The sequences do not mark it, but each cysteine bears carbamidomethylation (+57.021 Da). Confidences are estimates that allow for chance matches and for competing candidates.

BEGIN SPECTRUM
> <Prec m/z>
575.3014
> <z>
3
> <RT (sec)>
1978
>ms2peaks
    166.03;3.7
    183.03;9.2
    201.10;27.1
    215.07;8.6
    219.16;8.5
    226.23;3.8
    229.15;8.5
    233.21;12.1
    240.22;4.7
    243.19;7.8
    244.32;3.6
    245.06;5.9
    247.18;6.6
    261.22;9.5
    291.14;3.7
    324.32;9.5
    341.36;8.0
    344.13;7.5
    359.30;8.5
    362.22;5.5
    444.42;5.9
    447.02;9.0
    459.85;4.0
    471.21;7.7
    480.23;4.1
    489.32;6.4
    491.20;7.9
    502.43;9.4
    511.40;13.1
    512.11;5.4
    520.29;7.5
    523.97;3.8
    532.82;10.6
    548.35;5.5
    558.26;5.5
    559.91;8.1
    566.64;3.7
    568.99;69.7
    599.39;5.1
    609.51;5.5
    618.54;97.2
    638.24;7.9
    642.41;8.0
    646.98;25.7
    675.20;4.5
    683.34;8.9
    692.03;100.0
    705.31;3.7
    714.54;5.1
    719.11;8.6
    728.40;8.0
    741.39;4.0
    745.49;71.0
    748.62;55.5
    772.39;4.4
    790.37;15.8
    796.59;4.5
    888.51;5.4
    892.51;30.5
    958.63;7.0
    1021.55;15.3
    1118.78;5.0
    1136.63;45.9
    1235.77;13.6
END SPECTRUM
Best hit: EVLFVDEFPKTQSGK, probability 0.99
Modified residues: none | Calculated monoisotopic mass: 1722.8829 Da | Error: -0.3 ppm | Intensity explained: 69% | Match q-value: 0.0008 | Residues the ladder does not order: E1-V2, P9-K10, T11-Q12, S13-K15
What each peak is:
  201.10 a2
  229.15 b2
  291.14 y3
  324.32 b3-H2O
  341.36 y9+++
  447.02 y8++
  471.21 b4-H2O
  489.32 b4
  502.43 y9-H2O++ or y5-H2O
  511.40 y9++
  520.29 y5
  559.91 y10-H2O++
  568.99 y10++
  618.54 y11++
  683.34 y12-NH3++ or y12-H2O++
  692.03 y12++
  728.40 y7-NH3
  745.49 y7
  748.62 y13++
  892.51 y8
  1021.55 y9
  1136.63 y10
  1235.77 y11

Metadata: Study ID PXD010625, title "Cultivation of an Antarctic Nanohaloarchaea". Experimental condition: run type: fraction series; organism: Candidatus Nanohaloarchaeum antarcticus with Halorubrum lacusprofundi (enrichment co-culture); material: cells (whole cell protein extract); extract: SDS-PAGE gel slice, in-gel trypsin digest; fraction: gel slice 95-175 kDa. The digest was prepared with trypsin. Acquisition was done on Orbitrap Fusion Lumos. Fragment tolerance: 0.5 m/z.